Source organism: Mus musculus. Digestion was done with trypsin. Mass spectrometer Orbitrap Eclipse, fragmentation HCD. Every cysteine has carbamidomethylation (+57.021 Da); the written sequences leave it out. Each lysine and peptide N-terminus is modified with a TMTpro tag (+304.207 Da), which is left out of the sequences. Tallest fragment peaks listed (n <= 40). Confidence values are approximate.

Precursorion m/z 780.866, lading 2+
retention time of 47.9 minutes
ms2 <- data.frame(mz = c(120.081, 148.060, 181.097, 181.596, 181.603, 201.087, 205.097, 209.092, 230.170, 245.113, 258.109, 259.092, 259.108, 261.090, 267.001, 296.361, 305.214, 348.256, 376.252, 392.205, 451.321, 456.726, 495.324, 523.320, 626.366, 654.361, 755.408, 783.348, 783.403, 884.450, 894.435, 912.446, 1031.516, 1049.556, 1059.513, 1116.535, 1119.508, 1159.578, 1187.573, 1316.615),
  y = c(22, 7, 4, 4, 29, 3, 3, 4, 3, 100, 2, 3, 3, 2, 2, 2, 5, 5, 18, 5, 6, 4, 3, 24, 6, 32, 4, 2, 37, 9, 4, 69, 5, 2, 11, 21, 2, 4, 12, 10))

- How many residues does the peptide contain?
  Number of residues: 11.

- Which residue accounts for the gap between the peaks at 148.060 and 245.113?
  The gap is 97.053, which matches proline (P), residue mass 97.053.

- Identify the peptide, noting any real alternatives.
  1. AFMEEFGAEPE, 99%

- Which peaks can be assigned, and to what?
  [(120.08, "Imm-F"), (148.06, "y1"), (201.09, "AE internal"), (205.10, "FG internal"), (245.11, "y2"), (258.11, "GAE internal"), (259.09, "EE internal"), (261.09, "ME internal"), (305.21, "whole tag"), (348.26, "a1"), (376.25, "b1"), (495.32, "a2"), (523.32, "b2"), (626.37, "a3"), (654.36, "b3"), (755.41, "a4"), (783.40, "b4"), (884.45, "a5"), (894.44, "b5-H2O"), (912.45, "b5"), (1031.52, "a6"), (1059.51, "b6"), (1116.54, "b7"), (1159.58, "a8"), (1187.57, "b8"), (1316.62, "b9")]

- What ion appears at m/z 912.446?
  m/z: 912.446 | Ion: b5 | Description: the first 5 residues (AFMEE), charge 1+

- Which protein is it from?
  Galactokinase (Galk1, Q9R0N0), residues 19 to 29.

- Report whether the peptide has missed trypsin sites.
  The peptide contains none.

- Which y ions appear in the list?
  y1 and y2.